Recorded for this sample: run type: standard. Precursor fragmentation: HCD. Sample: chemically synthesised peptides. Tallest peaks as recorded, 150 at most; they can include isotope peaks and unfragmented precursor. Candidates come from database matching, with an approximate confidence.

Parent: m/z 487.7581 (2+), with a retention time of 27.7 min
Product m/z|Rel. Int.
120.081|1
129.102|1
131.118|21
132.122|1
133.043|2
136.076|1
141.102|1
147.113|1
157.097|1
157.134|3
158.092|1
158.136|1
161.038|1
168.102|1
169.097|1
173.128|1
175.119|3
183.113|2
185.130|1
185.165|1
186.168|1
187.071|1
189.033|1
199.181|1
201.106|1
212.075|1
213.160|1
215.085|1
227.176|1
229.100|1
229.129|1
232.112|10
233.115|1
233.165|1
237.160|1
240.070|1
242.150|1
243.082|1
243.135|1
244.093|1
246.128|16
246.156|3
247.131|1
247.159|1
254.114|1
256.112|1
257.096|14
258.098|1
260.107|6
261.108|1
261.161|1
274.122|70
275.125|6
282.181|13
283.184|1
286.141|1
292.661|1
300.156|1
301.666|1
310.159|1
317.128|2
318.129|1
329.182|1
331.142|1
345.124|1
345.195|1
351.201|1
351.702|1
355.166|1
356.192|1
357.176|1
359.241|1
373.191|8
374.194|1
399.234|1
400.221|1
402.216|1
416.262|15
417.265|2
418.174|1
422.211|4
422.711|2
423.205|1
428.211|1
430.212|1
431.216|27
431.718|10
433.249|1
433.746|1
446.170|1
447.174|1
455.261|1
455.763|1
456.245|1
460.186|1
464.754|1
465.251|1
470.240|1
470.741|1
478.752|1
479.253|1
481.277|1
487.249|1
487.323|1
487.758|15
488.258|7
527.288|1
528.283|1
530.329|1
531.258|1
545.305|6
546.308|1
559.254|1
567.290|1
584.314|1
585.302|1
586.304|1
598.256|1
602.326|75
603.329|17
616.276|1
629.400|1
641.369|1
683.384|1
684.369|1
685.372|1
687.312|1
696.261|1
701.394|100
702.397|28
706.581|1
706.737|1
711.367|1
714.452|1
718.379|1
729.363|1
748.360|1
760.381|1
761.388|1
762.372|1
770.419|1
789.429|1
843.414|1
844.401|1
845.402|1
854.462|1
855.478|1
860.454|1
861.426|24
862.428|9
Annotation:
* 175.119 = y(1)
* 246.156 = y(2)
* 359.241 = y(3)
* 416.262 = y(4)
* 545.305 = y(5)
* 602.326 = y(6)
* 301.666 = y(6)++
* 701.394 = y(7)
* 351.201 = y(7)++
* 861.426 = y(8)
* 431.216 = y(8)++
* 274.122 = b(2)
* 373.191 = b(3)
* 430.212 = b(4)
* 559.254 = b(5)
* 616.276 = b(6)
* 729.363 = b(7)
* 158.092 = y(1)-NH3
* 229.129 = y(2)-NH3
* 399.234 = y(4)-NH3
* 528.283 = y(5)-NH3
* 584.314 = y(6)-H2O
* 585.302 = y(6)-NH3
* 292.661 = y(6)-H2O++
* 683.384 = y(7)-H2O
* 684.369 = y(7)-NH3
* 843.414 = y(8)-H2O
* 844.401 = y(8)-NH3
* 422.211 = y(8)-H2O++
* 256.112 = b(2)-H2O
* 246.128 = a(2)
* 345.195 = a(3)
* 402.216 = a(4)
* 531.258 = a(5)
* 478.752 = p-H2O++
* 487.758 = p++
* 129.102 = int VG-CO
* 157.097 = int VG
* 157.134 = int LA-CO
* 185.130 = int LA
* 187.071 = int GE
* 232.112 = int C(cam)V-CO
* 242.150 = int GLA
* 244.093 = int GEG
* 260.107 = int C(cam)V
* 286.141 = int VGE
* 300.156 = int EGL
* 317.128 = int C(cam)VG
* 357.176 = int GEGL
* 446.170 = int C(cam)VGE
* 133.043 = immonium C(cam)
* 158.136 = int LA-CO isotope
* 233.115 = int C(cam)V-CO isotope
* 247.131 = a(2) isotope
* 247.159 = y(2) isotope
* 261.108 = int C(cam)V isotope
* 275.125 = b(2) isotope
* 318.129 = int C(cam)VG isotope
* 351.702 = y(7)++ isotope
* 374.194 = b(3) isotope
* 417.265 = y(4) isotope
* 422.711 = y(8)-H2O++ isotope
* 431.718 = y(8)++ isotope
* 447.174 = int C(cam)VGE isotope
* 479.253 = p-H2O++ isotope
* 488.258 = p++ isotope
* 546.308 = y(5) isotope
* 586.304 = y(6)-NH3 isotope
* 603.329 = y(6) isotope
* 685.372 = y(7)-NH3 isotope
* 702.397 = y(7) isotope
* 845.402 = y(8)-NH3 isotope
* 862.428 = y(8) isotope
Leading candidate: IC(cam)VGEGLAR, 99%
Modifications: carbamidomethylation on C2 | Chemical formula: C40H71N13O13S | Calculated monoisotopic mass: 973.5015 Da | Precursor mass error: +0.2 ppm | Share of listed intensity explained: 87% | Bond coverage: 8 of 8 | Neutral mass: 973.502 Da